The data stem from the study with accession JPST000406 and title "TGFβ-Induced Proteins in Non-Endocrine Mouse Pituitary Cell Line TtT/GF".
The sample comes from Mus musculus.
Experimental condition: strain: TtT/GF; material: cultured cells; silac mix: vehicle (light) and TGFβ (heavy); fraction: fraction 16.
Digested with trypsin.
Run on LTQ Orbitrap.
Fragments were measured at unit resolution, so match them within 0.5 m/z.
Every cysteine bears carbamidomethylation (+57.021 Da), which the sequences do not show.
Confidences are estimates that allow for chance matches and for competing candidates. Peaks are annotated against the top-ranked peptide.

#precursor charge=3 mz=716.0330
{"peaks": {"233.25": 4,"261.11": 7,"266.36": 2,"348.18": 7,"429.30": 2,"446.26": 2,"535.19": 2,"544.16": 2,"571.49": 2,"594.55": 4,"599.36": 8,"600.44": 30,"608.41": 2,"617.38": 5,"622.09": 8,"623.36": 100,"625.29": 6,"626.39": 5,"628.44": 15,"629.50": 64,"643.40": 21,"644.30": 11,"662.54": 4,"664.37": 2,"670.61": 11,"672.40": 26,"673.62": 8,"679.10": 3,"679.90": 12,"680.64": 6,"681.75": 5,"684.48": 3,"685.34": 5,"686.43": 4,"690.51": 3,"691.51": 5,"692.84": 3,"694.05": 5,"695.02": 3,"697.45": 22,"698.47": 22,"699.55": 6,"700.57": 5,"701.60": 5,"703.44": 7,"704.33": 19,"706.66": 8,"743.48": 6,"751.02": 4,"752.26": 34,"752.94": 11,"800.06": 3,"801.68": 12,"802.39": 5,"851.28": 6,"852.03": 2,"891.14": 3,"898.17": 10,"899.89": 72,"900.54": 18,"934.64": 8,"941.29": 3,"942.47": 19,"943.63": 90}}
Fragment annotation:
  900.54 y7
  752.26 y12++
  899.89 y15++
  600.44 y15+++
  943.63 y16++
  629.50 y16+++
  261.11 b2
  348.18 b3
  643.40 b6
  233.25 a2
  623.36 b11++ or y16-H2O+++
  801.68 y6 or y13++
  644.30 b6 M+1
Peptide candidates:
* FLSPVVPNYDNVHPNYHK[Label:13C(6)] (prob. 99%)
Mods: a heavy SILAC label on K18 | Molecular formula: C94[13C]6H142N26O27 | Monoisotopic mass: 2145.0739 Da | Mass error: +1.5 ppm | Share of listed intensity explained: 58% | Bonds covered: 4 of 17 | Source protein: Eukaryotic translation initiation factor 3 subunit L (Eif3l, Q8QZY1) | Taxon: Mus musculus | Neutral mass: 2145.077 Da | Residues whose order the peaks leave open: F1-L2, P4-V6, P7-N11, V12-K18